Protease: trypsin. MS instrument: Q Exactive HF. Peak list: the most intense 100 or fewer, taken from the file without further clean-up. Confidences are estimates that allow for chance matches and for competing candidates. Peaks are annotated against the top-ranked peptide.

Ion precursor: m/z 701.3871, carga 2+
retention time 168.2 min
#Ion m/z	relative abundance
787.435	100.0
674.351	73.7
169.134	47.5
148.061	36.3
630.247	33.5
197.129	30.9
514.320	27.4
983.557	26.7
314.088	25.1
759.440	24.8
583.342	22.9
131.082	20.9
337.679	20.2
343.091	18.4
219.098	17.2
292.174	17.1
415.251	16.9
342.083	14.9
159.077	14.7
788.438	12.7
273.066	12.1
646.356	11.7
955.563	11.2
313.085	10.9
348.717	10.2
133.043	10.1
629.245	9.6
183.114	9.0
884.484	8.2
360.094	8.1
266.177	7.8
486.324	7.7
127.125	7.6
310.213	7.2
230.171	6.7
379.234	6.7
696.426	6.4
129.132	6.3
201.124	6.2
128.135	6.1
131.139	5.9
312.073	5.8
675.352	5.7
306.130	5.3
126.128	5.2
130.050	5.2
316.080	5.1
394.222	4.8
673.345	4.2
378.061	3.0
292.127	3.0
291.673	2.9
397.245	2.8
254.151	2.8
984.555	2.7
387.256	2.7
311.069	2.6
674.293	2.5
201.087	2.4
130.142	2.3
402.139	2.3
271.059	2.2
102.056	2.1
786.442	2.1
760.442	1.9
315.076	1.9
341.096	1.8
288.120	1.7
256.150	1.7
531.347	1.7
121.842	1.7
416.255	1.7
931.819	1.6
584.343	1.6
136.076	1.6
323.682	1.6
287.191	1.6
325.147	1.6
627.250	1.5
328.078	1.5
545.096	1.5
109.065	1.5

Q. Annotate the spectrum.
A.
787.435 → b5
674.351 → b4
169.134 → internal PV-CO
148.061 → y1
197.129 → internal PV
514.320 → b3
983.557 → b7
759.440 → a5
131.082 → internal SA-CO
219.098 → y2
415.251 → b2
159.077 → internal SA
788.438 → b5 iso1
646.356 → a4
955.563 → a7
133.043 → C(cam) immonium
183.114 → internal IS-H2O
884.484 → b6
486.324 → a3
127.125 → reporter
310.213 → internal LPV
230.171 → cleaved tag
129.132 → reporter
201.124 → internal IS
128.135 → reporter
131.139 → reporter
675.352 → b4 iso1
306.130 → y3
126.128 → reporter
130.050 → y1-H2O
397.245 → b2-H2O
984.555 → b7 iso1
387.256 → a2
201.087 → y2-H2O
130.142 → reporter
102.056 → E immonium
760.442 → a5 iso1
288.120 → y3-H2O
416.255 → b2 iso1
287.191 → b1

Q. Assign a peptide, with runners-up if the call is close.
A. (+229.16)-GQVC(+57.02)LPVISAE, 0.99

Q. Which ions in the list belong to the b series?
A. b1, b2, b3, b4, b5, b6 and b7.